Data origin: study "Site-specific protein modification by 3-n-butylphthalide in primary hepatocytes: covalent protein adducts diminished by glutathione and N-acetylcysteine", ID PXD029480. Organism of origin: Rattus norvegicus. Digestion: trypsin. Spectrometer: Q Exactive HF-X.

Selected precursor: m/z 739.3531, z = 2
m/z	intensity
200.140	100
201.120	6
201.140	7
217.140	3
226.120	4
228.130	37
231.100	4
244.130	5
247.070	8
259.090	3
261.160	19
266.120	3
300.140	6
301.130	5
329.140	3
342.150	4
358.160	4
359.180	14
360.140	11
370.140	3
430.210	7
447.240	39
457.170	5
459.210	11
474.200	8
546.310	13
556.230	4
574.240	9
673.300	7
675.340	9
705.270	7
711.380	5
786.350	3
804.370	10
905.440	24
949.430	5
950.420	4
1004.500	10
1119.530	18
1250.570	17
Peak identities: 261.160 [y2+ +NK] | 447.240 [y3+ +W] | 546.310 [y4+ +V] | 675.340 [y5+ +E] | 905.440 [y7+ +TE] | 1004.500 [y8+ +V] | 1119.530 [y9+ +D] | 1250.570 [y10+ +M] | 228.130 [b2+ +NL] | 359.180 [b3+ +M] | 474.200 [b4+ +D] | 244.130 [y2-NH3+] | 430.210 [y3-NH3+] | 342.150 [b3-NH3+] | 457.170 [b4-NH3+] | 200.140 [a2+] | 259.090 [int EE] | 301.130 [int WN] | 358.160 [int EEV] | 360.140 [int TEE] | 459.210 [int VTEE]
Candidate peptides:
1. NLMDVTEEVWNK | 0.99
Precursor mass error: -0.2 ppm
Backbone bonds with an ion: 8 of 11
Source protein: Dehydrogenase/reductase SDR family member 4 (Dhrs4, Q8VID1)
Position in protein: 126-137
Observed mass: 1476.692 Da